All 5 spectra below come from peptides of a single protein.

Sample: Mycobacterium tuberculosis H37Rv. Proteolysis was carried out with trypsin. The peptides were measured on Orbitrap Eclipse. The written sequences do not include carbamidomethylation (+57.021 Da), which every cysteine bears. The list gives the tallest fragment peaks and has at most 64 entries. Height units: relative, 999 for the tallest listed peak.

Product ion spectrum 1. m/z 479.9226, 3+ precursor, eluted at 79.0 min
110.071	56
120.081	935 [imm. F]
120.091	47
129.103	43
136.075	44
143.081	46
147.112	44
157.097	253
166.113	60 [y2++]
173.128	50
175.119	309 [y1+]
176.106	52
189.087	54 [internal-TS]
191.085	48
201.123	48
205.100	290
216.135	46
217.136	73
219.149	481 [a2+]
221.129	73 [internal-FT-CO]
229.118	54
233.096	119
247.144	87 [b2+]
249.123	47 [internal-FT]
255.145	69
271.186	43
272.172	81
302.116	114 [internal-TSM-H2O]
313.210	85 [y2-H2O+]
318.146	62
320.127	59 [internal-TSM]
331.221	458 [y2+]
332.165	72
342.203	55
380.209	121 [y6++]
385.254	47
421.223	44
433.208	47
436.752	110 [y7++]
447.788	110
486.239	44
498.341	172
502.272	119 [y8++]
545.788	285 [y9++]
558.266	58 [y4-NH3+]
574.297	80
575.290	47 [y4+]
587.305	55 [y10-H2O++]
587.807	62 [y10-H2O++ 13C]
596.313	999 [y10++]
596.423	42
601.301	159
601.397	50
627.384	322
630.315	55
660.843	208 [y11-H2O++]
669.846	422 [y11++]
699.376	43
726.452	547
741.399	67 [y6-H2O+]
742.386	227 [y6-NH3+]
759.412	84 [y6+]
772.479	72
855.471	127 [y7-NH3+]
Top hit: VFTSMLAIEDRR - almost certain, 99%
Probable second peptide in the scan: TMVELLPR (2+), giving 233.096 is b2+, 272.172 is y2+, 332.165 is b3+, 385.254 is y3+, 498.341 is y4+, 627.384 is y5+, 726.452 is y6+

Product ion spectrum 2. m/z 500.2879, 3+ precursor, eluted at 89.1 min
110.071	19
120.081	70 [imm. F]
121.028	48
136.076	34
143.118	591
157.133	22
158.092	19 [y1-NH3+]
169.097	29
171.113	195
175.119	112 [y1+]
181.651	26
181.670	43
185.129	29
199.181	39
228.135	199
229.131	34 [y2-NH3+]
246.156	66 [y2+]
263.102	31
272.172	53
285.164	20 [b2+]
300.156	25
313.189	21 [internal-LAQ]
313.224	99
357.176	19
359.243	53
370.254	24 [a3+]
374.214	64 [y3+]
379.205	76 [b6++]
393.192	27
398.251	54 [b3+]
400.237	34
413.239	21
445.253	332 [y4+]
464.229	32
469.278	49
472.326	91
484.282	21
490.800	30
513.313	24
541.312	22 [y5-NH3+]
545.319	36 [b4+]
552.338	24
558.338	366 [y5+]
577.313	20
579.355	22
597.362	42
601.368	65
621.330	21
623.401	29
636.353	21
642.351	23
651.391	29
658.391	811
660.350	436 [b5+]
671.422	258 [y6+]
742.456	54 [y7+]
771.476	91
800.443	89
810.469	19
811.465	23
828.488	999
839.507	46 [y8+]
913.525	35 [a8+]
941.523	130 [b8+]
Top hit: RQLFDPALLAQAR - almost certain, 99%
Probable second peptide in the scan: AVGIGELLAR (2+), giving 171.113 is b2+, 228.135 is b3+, 359.243 is y3+, 472.326 is y4+, 601.368 is y5+, 658.391 is y6+, 771.476 is y7+, 828.488 is y8+

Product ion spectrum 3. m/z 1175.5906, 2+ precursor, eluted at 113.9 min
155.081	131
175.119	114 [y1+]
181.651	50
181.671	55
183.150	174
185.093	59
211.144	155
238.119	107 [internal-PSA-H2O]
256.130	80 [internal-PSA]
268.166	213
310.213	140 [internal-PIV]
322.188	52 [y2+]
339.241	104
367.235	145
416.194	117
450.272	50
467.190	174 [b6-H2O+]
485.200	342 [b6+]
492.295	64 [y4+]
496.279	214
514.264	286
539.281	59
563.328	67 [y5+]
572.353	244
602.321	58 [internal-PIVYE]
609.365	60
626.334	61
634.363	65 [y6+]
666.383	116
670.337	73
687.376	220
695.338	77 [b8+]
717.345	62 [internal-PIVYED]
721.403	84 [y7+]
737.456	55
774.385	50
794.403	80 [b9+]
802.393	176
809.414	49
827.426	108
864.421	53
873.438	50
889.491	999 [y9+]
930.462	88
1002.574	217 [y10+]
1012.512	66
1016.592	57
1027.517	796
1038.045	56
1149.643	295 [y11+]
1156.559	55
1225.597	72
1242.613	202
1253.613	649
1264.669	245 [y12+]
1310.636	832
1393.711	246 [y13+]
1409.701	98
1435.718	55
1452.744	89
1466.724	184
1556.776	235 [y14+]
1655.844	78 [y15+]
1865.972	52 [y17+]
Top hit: GGDPSAPIVYEDFLPASAAGIFR - almost certain, 99%
Probable second peptide in the scan: VLNNPTTSPFGNPIPGLVELGVGPEPGADDANLVR (3+), giving 572.353 is y5+, 687.376 is y6+, 827.426 is b8+, 873.438 is y8+, 930.462 is y9+, 1027.517 is y10+, 1156.559 is y11+, 1242.613 is b12+, 1253.613 is y12+, 1310.636 is y13+, 1409.701 is y14+, 1452.744 is b14+, 1466.724 is y15+

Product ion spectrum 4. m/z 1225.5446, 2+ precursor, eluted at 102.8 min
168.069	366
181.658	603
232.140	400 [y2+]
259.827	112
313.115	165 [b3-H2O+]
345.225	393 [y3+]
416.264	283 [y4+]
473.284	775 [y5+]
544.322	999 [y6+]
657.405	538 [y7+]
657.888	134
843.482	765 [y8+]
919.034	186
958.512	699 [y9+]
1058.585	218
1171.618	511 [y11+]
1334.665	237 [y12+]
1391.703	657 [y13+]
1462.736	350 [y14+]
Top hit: DSQTGDGPDDAGYNVDWLAGAIGR - almost certain, 99%

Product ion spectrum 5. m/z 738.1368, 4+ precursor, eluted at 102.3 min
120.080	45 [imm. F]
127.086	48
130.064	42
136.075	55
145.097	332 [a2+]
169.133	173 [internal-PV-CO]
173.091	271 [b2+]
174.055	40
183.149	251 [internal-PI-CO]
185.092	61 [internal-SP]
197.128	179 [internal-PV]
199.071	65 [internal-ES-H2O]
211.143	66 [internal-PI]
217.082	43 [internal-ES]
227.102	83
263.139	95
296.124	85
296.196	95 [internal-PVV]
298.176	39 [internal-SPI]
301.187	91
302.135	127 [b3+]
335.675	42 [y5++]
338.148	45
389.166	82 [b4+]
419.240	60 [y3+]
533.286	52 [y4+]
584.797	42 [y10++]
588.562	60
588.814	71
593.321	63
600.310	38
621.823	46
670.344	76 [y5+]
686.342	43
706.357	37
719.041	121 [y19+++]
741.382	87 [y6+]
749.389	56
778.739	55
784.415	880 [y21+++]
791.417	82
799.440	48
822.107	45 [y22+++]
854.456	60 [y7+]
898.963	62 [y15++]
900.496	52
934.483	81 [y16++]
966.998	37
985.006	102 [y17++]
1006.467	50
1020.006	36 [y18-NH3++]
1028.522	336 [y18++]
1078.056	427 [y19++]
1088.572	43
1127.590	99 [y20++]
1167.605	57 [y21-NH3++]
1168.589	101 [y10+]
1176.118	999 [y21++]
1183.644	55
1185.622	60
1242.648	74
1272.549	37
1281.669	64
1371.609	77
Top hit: TAESPIPVVSTAFRPIDANELAHNPFR - almost certain, 99%

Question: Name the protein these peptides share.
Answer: 2-oxoadipate dioxygenase/decarboxylase (Rv3292, P9WL01).

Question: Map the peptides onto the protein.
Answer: TAESPIPVVSTAFRPIDANELAHNPFR (99-125), VFTSMLAIEDRR (126-137), RQLFDPALLAQAR (154-166), GGDPSAPIVYEDFLPASAAGIFR (346-368), DSQTGDGPDDAGYNVDWLAGAIGR (374-397).

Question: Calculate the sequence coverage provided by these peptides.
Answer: Covered residues: 99/415 (24%).